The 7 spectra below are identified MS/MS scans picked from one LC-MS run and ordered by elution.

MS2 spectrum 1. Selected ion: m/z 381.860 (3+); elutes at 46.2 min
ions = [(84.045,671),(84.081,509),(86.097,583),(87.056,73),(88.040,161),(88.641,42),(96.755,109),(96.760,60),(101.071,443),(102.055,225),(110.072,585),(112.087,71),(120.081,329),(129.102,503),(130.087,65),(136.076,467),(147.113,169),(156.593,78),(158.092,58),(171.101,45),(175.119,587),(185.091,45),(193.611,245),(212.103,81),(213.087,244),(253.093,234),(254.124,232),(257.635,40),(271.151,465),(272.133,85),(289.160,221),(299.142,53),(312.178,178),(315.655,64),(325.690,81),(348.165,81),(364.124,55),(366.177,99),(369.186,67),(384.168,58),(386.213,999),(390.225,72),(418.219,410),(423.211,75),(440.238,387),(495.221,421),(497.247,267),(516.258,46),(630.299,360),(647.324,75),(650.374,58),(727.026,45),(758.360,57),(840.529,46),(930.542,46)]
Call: NRFPDQPNR, very strong
Mods: none; Observed mass: 1142.558 Da
Assigned peaks: 175.119 = y1, 289.160 = y2, 386.213 = y3, 193.611 = y3²⁺, 271.151 = b2, 418.219 = b3, 630.299 = b5, 315.655 = b5²⁺, 758.360 = b6, 158.092 = y1-NH3, 272.133 = y2-NH3, 369.186 = y3-NH3, 497.247 = y4-NH3, 254.124 = b2-NH3, 87.056 = a1, 390.225 = a3, 516.258 = int RFPD, 84.045 = imm. Q-NH3, 88.040 = imm. D, 101.071 = imm. Q, 112.087 = imm. R-NH3, 120.081 = imm. F
Another precursor seems to contribute: HDIEPLQHR, charge 3, m/z 382.20; its peaks: 253.093 = b2, 312.178 = y2, 366.177 = b3, 440.238 = y3, 495.221 = b4, 650.374 = y5

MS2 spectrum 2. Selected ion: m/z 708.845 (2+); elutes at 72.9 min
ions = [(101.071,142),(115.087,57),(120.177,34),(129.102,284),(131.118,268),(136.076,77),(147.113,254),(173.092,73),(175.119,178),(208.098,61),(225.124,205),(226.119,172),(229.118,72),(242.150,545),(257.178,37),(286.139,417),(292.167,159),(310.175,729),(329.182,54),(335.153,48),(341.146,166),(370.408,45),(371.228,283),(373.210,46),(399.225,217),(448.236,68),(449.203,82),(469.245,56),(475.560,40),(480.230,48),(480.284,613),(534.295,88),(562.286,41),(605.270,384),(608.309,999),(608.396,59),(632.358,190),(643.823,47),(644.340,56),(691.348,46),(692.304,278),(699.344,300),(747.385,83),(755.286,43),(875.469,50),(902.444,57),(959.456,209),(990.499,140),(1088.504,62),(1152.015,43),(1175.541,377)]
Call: IQSEGPISPC[Carbamidomethyl]NSK, very strong
Mods: carbamidomethylation on C10; Observed mass: 1415.675 Da
Assigned peaks: 147.113 = y1, 605.270 = y5, 692.304 = y6, 902.444 = y8, 959.456 = y9, 480.230 = y9²⁺, 1088.504 = y10, 1175.541 = y11, 242.150 = b2, 329.182 = b3, 129.102 = y1-H2O, 225.124 = b2-NH3, 101.071 = imm. Q

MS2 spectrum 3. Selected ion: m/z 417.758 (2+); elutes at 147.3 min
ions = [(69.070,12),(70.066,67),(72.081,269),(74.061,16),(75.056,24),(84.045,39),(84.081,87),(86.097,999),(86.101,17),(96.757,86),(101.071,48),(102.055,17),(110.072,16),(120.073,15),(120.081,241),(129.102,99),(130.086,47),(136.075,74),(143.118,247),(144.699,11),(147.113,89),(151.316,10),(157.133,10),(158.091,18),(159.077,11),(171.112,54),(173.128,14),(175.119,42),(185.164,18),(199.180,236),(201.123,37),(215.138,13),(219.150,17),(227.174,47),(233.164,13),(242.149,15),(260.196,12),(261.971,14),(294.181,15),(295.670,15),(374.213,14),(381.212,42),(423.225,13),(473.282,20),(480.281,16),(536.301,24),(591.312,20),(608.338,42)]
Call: LLQVSFK, very strong
Mods: none; Observed mass: 833.501 Da
Assigned peaks: 147.113 = y1, 294.181 = y2, 381.212 = y3, 480.281 = y4, 608.338 = y5, 227.174 = b2, 129.102 = y1-H2O, 130.086 = y1-NH3, 591.312 = y5-NH3, 295.670 = y5-H2O²⁺, 199.180 = a2, 242.149 = int LQ, 72.081 = imm. V, 84.045 = imm. Q-NH3, 84.081 = imm. K-NH3, 86.097 = imm. L/I, 101.071 = imm. Q, 120.081 = imm. F

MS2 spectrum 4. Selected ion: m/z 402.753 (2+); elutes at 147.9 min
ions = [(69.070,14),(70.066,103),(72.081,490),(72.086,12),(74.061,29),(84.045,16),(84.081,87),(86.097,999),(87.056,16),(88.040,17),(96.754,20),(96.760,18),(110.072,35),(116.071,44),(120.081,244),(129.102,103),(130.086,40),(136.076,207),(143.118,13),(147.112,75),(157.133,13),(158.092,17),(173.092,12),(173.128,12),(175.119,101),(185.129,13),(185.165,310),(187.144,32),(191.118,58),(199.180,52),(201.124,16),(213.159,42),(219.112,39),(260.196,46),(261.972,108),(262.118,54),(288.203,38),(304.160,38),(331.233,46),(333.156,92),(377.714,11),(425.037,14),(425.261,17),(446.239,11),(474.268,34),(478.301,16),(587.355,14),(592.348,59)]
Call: VINFALK, very strong
Mods: none; Observed mass: 803.491 Da
Assigned peaks: 147.112 = y1, 260.196 = y2, 331.233 = y3, 478.301 = y4, 592.348 = y5, 213.159 = b2, 474.268 = b4, 129.102 = y1-H2O, 130.086 = y1-NH3, 185.165 = a2, 157.133 = int AL-CO, 185.129 = int AL, 191.118 = int FA-CO, 219.112 = int FA, 262.118 = int NF, 333.156 = int NFA, 446.239 = int INFA, 72.081 = imm. V, 84.081 = imm. K-NH3, 86.097 = imm. L/I, 87.056 = imm. N, 120.081 = imm. F

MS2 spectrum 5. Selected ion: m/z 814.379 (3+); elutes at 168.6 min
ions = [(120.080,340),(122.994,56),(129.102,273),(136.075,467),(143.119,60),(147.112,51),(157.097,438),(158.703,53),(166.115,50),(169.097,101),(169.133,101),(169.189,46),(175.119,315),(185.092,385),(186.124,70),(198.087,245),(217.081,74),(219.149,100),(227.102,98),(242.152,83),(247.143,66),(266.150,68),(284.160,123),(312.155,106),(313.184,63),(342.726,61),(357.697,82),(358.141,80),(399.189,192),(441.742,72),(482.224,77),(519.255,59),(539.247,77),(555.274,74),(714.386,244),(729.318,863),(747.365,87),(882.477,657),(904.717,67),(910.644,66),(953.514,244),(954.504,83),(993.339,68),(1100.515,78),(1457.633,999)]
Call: SPVDTGIQSVPEMSEHEVNTER, strong
Mods: none; Observed mass: 2440.115 Da
Assigned peaks: 175.119 = y1, 519.255 = y4, 747.365 = y6, 1100.515 = y9, 1457.633 = y12, 729.318 = y12²⁺, 185.092 = b2, 284.160 = b3, 399.189 = b4, 266.150 = b3-H2O, 482.224 = b5-H2O, 539.247 = b6-H2O, 157.097 = a2, 217.081 = int DT, 227.102 = int PE, 242.152 = int IQ, 312.155 = int PVD, 358.141 = int PEM

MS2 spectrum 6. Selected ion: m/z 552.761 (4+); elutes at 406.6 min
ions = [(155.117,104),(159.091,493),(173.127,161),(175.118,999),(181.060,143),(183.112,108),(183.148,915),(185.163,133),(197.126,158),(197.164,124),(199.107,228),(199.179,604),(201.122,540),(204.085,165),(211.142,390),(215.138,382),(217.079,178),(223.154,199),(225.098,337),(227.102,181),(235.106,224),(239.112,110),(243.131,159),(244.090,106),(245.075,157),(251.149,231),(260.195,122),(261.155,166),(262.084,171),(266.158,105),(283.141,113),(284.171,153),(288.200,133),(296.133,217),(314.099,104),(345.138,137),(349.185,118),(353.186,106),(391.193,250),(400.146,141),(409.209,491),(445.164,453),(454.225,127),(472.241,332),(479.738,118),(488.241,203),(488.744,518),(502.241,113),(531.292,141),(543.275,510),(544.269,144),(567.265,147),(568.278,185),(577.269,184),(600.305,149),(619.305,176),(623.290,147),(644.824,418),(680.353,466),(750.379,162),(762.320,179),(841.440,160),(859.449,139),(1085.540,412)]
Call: KIDDFNETC[Carbamidomethyl]PLLEMMSHK, strong
Mods: carbamidomethylation on C9; Observed mass: 2207.015 Da
Assigned peaks: 284.171 = y2, 502.241 = y4, 762.320 = y6, 1085.540 = y9, 543.275 = y9²⁺, 623.290 = y10²⁺, 472.241 = b4, 619.305 = b5, 266.158 = y2-H2O, 454.225 = b4-H2O

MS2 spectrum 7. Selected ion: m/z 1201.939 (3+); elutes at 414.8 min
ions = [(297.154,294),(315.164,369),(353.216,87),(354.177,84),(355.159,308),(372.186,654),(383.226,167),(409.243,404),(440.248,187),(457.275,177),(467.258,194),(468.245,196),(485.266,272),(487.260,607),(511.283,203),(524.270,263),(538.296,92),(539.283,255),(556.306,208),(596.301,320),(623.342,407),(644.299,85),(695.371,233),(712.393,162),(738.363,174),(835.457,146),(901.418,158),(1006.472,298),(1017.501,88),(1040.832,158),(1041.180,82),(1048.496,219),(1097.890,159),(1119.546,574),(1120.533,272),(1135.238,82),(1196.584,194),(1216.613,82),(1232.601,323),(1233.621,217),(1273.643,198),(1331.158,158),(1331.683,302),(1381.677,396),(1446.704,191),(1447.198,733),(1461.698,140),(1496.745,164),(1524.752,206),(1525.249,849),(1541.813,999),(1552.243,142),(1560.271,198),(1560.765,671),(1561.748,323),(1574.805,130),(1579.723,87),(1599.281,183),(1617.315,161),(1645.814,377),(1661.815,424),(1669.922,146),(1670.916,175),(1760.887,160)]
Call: NSLGLAGVMTDNNKDQFEKPLVIAFYDVDYVK, very strong
Mods: none; Observed mass: 3602.795 Da
Assigned peaks: 409.243 = y3, 524.270 = y4, 623.342 = y5, 738.363 = y6, 901.418 = y7, 1048.496 = y8, 1119.546 = y9, 1232.601 = y10, 1331.683 = y11, 1541.813 = y13, 1669.922 = y14, 835.457 = y14²⁺, 1446.704 = y24²⁺, 1524.752 = y26²⁺, 1560.271 = y27²⁺, 315.164 = b3, 372.186 = b4, 485.266 = b5, 556.306 = b6, 712.393 = b8, 297.154 = b3-H2O, 354.177 = b4-H2O, 355.159 = b4-NH3, 467.258 = b5-H2O, 468.245 = b5-NH3, 538.296 = b6-H2O, 539.283 = b6-NH3, 596.301 = b7-NH3, 695.371 = b8-NH3, 457.275 = a5, 1560.765 = y27²⁺ 13C, 1670.916 = y14 13C

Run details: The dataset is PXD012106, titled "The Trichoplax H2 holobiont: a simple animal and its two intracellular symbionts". Source species: Trichoplax sp. H2. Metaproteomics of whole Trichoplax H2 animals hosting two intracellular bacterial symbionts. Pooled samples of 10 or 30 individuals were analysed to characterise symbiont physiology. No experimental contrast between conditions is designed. Recorded for this sample: material: whole animals. Digested with trypsin. Spectra from Q Exactive, fragmentation method HCD.